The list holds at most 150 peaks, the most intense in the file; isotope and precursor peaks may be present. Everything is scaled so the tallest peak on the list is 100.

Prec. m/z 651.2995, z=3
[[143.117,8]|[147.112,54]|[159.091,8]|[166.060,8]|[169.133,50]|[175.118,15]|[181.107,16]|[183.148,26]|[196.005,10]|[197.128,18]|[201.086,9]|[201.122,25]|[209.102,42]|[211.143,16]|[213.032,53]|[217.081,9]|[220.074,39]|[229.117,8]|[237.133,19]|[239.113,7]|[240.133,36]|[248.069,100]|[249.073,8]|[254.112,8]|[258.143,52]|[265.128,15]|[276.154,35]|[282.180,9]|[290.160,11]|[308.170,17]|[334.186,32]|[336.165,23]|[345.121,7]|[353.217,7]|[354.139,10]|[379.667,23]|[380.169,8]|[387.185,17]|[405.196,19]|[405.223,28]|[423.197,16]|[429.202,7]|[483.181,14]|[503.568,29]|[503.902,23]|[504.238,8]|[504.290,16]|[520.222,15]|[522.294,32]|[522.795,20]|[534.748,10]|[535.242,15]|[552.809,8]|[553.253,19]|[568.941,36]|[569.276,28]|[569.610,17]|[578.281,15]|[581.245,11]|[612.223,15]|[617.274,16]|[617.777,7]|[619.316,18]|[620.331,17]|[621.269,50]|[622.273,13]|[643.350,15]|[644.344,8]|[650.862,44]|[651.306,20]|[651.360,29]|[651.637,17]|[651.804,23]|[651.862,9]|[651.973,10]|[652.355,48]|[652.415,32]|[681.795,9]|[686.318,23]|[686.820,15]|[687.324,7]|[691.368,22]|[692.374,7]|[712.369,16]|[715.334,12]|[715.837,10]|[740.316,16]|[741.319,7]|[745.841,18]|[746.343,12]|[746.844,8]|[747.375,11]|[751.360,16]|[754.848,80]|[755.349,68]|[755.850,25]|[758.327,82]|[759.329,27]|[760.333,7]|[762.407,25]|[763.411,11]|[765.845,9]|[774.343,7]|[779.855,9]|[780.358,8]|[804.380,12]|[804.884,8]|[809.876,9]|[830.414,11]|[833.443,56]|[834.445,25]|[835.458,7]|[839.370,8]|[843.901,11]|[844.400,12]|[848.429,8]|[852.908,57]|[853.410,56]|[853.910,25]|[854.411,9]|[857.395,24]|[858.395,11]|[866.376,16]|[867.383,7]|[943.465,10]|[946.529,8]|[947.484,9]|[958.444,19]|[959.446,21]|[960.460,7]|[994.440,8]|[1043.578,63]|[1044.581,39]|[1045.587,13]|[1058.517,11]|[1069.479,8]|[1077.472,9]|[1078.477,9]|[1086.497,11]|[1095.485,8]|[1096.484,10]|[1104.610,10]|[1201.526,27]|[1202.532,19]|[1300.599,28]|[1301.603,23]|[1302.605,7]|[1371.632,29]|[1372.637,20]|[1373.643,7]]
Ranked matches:
1) SC[Carbamidomethyl]PVHAVDQTVHTDEEK, very strong, 99%
Formula: C80H126N24O31S
Precursor mass error: +1.3 ppm
Explained intensity: 61%
Bonds covered: 15 of 16
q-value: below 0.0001
Protein match: Enolase-phosphatase E1 (ENOPH1, A0A671WKJ3)
Order taken from the database: S1-C2
Annotated peaks: 147.112: y1 | 169.133: int(PV-CO) | 181.107: int(HA-CO) | 197.128: int(PV) | 201.122: int(TV) | 209.102: int(HA) | 217.081: int(TD) | 220.074: a2 | 237.133: int(VH) | 239.113: int(HT) | 248.069: b2 | 249.073: b2 13C | 258.143: y2-H2O | 276.154: y2 | 308.170: int(VHA) | 334.186: int(PVH) | 345.121: b3 | 354.139: int(HTD) | 379.667: y6++ | 380.169: y6++ 13C | 387.185: y3-H2O | 405.196: y3 | 405.223: int(PVHA) | 423.197: int(HAVD) | 429.202: y7++ | 483.181: int(HTDE) | 504.290: int(PVHAV) | 520.222: y4 | 534.748: y9-H2O++ | 535.242: y9-NH3++ | 553.253: a5 | 568.941: y15+++ | 569.276: y15+++ 13C | 569.610: y15+++ 13C2 | 581.245: b5 | 619.316: int(PVHAVD) | 621.269: y5 | 622.273: y5 13C | 686.318: y12++ | 686.820: y12++ 13C | 687.324: y12++ 13C2 | 740.316: y6-H2O | 741.319: y6-H2O 13C | 745.841: y13-H2O++ | 746.343: y13-H2O++ 13C | 746.844: y13-H2O++ 13C2 | 754.848: y13++ | 755.349: y13++ 13C | 755.850: y13++ 13C2 | 758.327: y6 | 759.329: y6 13C | 760.333: y6 13C2 | 774.343: b14++ | 804.380: y14++ | 804.884: y14++ 13C | 843.901: y15-H2O++ | 844.400: y15-NH3++ | 852.908: y15++ | 853.410: y15++ 13C | 853.910: y15++ 13C2 | 854.411: y15++ 13C3 | 857.395: y7 | 858.395: y7 13C | 866.376: b8 | 867.383: b8 13C | 958.444: y8 | 959.446: y8 13C | 994.440: b9 | 1069.479: y9-NH3 | 1077.472: b10-H2O | 1078.477: b10-H2O 13C | 1086.497: y9 | 1095.485: b10 | 1096.484: b10 13C | 1201.526: y10 | 1202.532: y10 13C | 1300.599: y11 | 1301.603: y11 13C | 1302.605: y11 13C2 | 1371.632: y12 | 1372.637: y12 13C | 1373.643: y12 13C2
Another precursor seems to contribute: KEPIAAASSSALR, charge 2, m/z 650.86; its peaks: 175.118: y1 | 620.331: y6 | 691.368: y7 | 762.407: y8 | 833.443: y9 | 946.529: y10 | 1043.578: y11

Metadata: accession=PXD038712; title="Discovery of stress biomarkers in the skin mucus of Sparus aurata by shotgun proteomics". In terms of species, the sample is from Sparus aurata. Digestion of the proteins employed trypsin. Run on Q Exactive.